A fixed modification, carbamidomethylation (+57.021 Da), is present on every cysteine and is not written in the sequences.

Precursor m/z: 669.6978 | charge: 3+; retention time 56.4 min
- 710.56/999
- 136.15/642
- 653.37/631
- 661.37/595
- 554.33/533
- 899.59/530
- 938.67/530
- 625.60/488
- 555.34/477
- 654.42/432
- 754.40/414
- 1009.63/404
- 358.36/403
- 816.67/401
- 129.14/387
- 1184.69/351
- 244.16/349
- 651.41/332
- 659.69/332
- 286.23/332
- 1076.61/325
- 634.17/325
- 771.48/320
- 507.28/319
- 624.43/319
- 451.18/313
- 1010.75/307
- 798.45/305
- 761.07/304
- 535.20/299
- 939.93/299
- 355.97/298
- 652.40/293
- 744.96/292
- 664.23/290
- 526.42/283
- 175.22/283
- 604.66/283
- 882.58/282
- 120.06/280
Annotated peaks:
358.36  y3
624.43  y5
771.48  y6
899.59  y7
535.20  y9 2+
1184.69  y10
136.15  b2 2+
653.37  b6
710.56  b7
355.97  b7 2+
938.67  b9
1009.63  b10
761.07  b14 2+
882.58  y7-NH3
816.67  b15-H2O 2+
129.14  a1 or y1-H2O
526.42  a5 or y9-H2O 2+
120.06  imm F
1010.75  b10 iso1
Peptide matches:
#1 RNVAIVGIDAVQFHEPNK (99%)
Mods: none
Formula: C89H143N27O26
Calculated monoisotopic mass: 2006.0698 Da
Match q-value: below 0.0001
From protein: poly(ADP-ribose) glycohydrolase (TGME49_280380, A0A125YTH0)
Species: Toxoplasma gondii
Precursor neutral mass: 2006.072 Da
Order taken from the database: R1-N2, V3-V6, P16-K18

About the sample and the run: organism=Toxoplasma gondii. Proteins were cut into peptides with trypsin. These spectra were measured on Orbitrap Eclipse. Fragment m/z values are accurate only to about 0.5.